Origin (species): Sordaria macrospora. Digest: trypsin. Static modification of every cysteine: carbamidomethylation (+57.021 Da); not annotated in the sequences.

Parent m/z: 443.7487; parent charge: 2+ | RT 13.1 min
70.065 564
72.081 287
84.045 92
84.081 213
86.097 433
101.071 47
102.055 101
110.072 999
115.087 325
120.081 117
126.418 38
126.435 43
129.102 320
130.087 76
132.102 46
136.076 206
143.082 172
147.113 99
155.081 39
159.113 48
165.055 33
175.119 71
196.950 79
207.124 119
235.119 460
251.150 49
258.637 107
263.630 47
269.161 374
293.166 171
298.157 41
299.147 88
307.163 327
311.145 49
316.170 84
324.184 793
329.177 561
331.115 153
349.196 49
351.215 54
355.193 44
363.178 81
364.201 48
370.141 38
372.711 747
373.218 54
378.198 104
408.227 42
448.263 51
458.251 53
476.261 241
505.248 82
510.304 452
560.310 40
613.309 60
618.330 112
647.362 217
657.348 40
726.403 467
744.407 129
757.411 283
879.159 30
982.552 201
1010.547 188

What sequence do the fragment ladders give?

Precursor (2+) at m/z 443.7487: neutral mass 885.483 Da.

y-ion ladder, read starting at the C-terminus, from H2O plus a proton (19.018):
y1 132.102: +113.084 = L/I
y2 269.161: +137.059 = H
y 510.304: +241.143 = possibly L/I + Q (order not shown)
y 647.362: +137.058 = H
y 744.407: +97.045 = P
Gap between the last y ion and the whole peptide (MH+): 142.08 = perhaps A + A

b ladder (N-terminus first), start = proton (1.007):
b2 143.082: +142.075 = perhaps A + A
b 505.248: +362.166 = an open gap
b 618.330: +113.082 = L/I
Step from the final b ion to the whole peptide (MH+ - H2O): 250.15 = possibly H + L/I (order not shown)

Given the precursor mass, the b ion at 505.248 and the y ion at 510.304 break bonds that are 128.05 apart: possibly Q, or A + G (order not shown)

From these steps alone: [gap 142.075]PH[gap 128.05]LHL. L = Leu or Ile.

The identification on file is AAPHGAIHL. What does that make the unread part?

142.075 = AA (calculated 142.074)
128.05 = GA (calculated 128.059)
Calculated mass 885.482 Da; observed 885.483 Da.

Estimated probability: 99%
Assigned peaks:
mz,ion
110.072,H immonium
324.184,y6²⁺
372.711,y7²⁺
70.065,P immonium
235.119,internal-PH
510.304,y5
86.097,L/I immonium
269.161,y2
115.087,a2
476.261,internal-PHGAI
647.362,y6
143.082,b2
744.407,y7
207.124,internal-PH-CO
618.330,b7
378.198,b8²⁺
505.248,b6
363.178,internal-APHG
251.150,y2-H2O
132.102,y1
408.227,y8²⁺